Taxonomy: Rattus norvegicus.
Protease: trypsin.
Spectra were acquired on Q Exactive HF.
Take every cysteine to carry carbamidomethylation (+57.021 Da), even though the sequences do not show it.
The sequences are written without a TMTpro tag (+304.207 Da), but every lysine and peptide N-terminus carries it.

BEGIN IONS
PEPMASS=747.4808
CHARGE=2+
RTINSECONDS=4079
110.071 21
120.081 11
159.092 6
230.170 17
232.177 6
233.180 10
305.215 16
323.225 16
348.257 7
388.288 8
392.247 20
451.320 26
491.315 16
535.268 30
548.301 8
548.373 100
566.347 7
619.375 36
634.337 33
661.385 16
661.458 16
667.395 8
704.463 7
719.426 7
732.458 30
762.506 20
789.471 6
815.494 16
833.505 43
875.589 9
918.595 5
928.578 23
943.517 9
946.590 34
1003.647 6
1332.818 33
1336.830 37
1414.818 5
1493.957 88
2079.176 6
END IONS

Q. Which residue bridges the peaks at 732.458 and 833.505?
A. A difference of 101.047 is observed; it matches threonine (T), residue mass 101.048.

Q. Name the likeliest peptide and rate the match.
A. {"SVQITLPK": "firm"}

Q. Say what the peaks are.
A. y1 = 451.32, y2 = 548.37, y3 = 661.46, y4 = 762.51, y5 = 875.59, y6 = 1003.65, b1 = 392.25, b2 = 491.32, b3 = 619.38, b4 = 732.46, b5 = 833.51, b6 = 946.59, b5-H2O = 815.49, b6-H2O = 928.58, a4 = 704.46, a6 = 918.60, prec = 1493.96, intact tag = 305.22

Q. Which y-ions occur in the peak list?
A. y1, y2, y3, y4, y5 and y6.

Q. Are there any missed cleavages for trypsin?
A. The peptide contains none.

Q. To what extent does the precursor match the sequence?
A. With a calculated m/z of 747.4810, the error comes to -0.2 ppm.

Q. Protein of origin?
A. KIAA0319 like (Kiaa0319l, A0A8I6APE1), residues 393 to 400; the same sequence is also encoded elsewhere (other genes: 1).